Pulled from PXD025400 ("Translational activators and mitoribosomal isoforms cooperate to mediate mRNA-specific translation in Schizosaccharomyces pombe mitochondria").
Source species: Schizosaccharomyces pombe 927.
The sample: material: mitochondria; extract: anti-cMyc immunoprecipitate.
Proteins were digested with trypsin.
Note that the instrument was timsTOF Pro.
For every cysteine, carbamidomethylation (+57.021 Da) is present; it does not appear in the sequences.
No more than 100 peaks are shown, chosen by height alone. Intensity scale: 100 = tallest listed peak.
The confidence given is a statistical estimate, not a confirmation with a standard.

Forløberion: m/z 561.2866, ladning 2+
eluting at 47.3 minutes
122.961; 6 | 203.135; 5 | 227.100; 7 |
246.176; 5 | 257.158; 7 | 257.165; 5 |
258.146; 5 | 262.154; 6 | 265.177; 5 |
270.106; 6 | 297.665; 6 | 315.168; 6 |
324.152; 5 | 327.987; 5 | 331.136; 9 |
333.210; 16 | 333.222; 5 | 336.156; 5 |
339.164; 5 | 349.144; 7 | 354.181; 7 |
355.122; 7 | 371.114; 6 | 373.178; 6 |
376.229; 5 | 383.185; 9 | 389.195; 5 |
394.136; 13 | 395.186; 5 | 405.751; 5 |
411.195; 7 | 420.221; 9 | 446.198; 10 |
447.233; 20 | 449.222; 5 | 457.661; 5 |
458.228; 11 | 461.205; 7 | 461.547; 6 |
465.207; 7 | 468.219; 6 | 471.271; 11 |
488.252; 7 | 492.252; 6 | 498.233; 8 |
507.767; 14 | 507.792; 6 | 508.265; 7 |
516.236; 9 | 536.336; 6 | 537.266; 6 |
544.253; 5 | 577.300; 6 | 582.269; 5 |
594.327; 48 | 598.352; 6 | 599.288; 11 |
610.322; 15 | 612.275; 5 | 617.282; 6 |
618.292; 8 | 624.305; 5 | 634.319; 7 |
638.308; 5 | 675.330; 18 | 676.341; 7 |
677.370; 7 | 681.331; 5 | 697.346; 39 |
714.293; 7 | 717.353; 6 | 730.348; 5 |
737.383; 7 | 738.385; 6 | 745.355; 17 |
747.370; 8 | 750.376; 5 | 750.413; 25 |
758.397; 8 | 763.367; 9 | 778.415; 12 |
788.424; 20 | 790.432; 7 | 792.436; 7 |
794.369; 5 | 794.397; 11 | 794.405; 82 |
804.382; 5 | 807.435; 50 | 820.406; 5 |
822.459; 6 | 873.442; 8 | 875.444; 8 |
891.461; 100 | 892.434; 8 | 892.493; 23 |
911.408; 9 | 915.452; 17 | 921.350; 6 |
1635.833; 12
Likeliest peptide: MVPPSSFTQK (secure)
Mass error: -0.0 ppm | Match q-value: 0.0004 | Taxon: Schizosaccharomyces pombe | Measured neutral mass: 1120.559 Da
Fragment assignments: 258.146 is y2-NH3, 336.156 is internal SFT, 389.195 is y7-NH3 2+, 599.288 is b6, 610.322 is y5, 794.405 is y7, 873.442 is y8-H2O, 891.461 is y8